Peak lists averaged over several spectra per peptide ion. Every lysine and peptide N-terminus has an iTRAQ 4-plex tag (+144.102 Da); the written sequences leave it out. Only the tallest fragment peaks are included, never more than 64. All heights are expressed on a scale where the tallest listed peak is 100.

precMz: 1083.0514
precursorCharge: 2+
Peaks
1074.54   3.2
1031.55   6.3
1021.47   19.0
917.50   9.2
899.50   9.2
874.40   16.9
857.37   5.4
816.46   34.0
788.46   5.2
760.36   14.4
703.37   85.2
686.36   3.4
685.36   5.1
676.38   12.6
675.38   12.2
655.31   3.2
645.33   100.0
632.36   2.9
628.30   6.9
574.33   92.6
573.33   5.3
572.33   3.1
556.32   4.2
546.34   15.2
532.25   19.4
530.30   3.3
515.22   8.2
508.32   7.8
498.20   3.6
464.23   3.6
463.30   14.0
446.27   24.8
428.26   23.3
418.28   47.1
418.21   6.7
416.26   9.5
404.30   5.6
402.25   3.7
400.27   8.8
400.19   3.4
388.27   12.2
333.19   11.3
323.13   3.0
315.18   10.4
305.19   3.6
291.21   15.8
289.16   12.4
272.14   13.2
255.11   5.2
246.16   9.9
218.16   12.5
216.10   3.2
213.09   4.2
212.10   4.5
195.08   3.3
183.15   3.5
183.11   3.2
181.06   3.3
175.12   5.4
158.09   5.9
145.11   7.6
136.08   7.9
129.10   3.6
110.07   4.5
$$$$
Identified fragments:
145.11 → intact tag
158.09 → y_1-NH3
175.12 → y_1
216.10 → int TN
218.16 → a_1
246.16 → b_1
272.14 → y_2-NH3
289.16 → y_2
305.19 → a_2
315.18 → b_2-H2O
333.19 → b_2
400.19 → y_3-H2O
418.21 → y_3
418.28 → a_3
428.26 → b_3-H2O
446.27 → b_3
515.22 → y_4-NH3
532.25 → y_4
546.34 → a_4
556.32 → b_4-H2O
574.33 → b_4
628.30 → y_5-NH3
645.33 → y_5
675.38 → a_5
685.36 → b_5-H2O
686.36 → b_5-H2O iso1
703.37 → b_5
760.36 → y_6
788.46 → a_6
816.46 → b_6
857.37 → y_7-NH3
874.40 → y_7
899.50 → b_7-H2O
917.50 → b_7
1021.47 → y_8
1031.55 → b_8
1074.54 → p-NH3++
Candidate: TSIQELTNIFNDLNENR
Certainty: almost certain, 99%
PTMs: only the fixed ones
Bond coverage: 16 of 16
Order taken from the database: none

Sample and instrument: The sample was prepared from Plasmodium falciparum. Fragmentation by HCD.